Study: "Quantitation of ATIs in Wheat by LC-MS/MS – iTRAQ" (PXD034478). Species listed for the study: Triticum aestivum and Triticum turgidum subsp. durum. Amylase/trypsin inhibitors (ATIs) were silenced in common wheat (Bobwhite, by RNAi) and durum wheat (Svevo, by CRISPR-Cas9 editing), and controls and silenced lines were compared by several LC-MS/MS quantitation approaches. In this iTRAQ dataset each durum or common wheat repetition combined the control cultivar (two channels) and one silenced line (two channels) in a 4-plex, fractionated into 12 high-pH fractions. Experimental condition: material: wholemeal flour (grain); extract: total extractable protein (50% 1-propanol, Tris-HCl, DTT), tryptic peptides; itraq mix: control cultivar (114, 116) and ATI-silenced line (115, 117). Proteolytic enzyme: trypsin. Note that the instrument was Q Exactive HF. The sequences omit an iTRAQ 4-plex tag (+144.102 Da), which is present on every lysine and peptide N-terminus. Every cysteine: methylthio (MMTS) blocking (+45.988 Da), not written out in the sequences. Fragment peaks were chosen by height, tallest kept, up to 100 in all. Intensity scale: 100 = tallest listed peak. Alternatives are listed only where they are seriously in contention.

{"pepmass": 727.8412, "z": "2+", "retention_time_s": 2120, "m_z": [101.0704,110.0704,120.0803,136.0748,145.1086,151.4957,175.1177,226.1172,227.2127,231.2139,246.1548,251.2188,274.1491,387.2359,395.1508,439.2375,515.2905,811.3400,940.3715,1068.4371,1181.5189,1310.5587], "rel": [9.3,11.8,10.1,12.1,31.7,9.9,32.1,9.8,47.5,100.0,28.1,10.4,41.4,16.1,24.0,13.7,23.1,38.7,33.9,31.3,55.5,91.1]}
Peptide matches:
* ELQESSLEACR: 99%
Calculated mass: 1453.6663 Da | Intensity explained: 54% | Measured neutral mass: 1453.668 Da
Peak annotations:
  101.07 imm(Q)
  145.11 cleaved tag
  175.12 y1
  246.15 a1
  274.15 b1
  387.24 b2
  395.15 y3
  515.29 b3
  811.34 y7
  940.37 y8
  1068.44 y9
  1181.52 y10